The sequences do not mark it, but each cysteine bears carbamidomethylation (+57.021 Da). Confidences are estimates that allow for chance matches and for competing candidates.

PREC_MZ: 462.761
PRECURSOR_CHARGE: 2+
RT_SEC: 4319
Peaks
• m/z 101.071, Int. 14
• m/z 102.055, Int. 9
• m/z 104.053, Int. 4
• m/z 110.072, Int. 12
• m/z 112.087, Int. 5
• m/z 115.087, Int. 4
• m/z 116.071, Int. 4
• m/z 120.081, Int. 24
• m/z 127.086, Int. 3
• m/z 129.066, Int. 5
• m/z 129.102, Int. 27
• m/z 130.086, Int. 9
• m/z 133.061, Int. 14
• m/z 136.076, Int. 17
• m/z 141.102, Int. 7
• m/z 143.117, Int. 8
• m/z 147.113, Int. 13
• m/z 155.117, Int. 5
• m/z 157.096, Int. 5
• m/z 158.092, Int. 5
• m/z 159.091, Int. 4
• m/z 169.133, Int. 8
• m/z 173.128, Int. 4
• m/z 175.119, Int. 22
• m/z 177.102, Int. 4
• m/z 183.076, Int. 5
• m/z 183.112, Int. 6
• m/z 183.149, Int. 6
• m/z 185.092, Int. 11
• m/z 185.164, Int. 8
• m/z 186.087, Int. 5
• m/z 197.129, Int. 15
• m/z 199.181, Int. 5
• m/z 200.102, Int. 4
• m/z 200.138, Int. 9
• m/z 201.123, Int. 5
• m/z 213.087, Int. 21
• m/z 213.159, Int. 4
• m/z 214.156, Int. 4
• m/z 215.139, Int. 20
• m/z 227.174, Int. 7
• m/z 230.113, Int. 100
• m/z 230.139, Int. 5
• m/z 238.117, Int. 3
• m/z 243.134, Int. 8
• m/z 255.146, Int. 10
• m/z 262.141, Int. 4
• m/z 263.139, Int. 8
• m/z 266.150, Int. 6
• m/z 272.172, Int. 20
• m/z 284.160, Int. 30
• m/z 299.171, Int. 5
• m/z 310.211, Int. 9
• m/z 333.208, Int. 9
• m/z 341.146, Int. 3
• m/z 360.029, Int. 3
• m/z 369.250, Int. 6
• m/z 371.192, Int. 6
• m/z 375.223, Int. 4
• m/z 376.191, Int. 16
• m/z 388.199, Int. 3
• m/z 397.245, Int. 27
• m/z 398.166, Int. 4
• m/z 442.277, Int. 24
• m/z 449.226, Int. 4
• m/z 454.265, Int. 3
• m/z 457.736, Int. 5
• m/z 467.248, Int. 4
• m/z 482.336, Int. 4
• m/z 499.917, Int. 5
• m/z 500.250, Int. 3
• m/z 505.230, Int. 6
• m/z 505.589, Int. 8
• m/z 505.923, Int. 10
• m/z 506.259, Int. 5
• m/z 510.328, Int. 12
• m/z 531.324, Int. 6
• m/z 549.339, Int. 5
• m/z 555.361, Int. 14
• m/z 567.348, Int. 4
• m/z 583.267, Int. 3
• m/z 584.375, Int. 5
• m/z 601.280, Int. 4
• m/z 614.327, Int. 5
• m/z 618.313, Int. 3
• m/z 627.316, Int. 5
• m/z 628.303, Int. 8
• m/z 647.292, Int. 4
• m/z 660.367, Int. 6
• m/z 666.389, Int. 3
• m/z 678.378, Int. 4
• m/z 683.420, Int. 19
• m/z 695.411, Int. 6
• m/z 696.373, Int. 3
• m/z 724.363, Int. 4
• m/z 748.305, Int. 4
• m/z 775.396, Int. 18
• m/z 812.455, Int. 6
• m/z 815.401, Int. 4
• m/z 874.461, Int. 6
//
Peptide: SPVLLGQPN
Estimated confidence: 0.99
Mods: none | Chemical formula: C41H69N11O13 | Intensity explained: 32% | Bond coverage: 7 of 8 | Neutral mass: 923.507 Da | Order taken from the database: S1-P2
Peaks accounted for:
* 133.061 = y1
* 230.113 = y2
* 185.092 = b2
* 284.160 = b3
* 397.245 = b4
* 510.328 = b5
* 567.348 = b6
* 695.411 = b7
* 213.087 = y2-NH3
* 341.146 = y3-NH3
* 398.166 = y4-NH3
* 266.150 = b3-H2O
* 549.339 = b6-H2O
* 678.378 = b7-NH3
* 157.096 = a2
* 369.250 = a4
* 482.336 = a5
* 299.171 = int(LGQ)
* 310.211 = int(PVL)
* 101.071 = immonium Q

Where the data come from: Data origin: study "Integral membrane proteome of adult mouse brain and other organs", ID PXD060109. Species of origin: Mus musculus. Enzymatic digestion was performed using trypsin.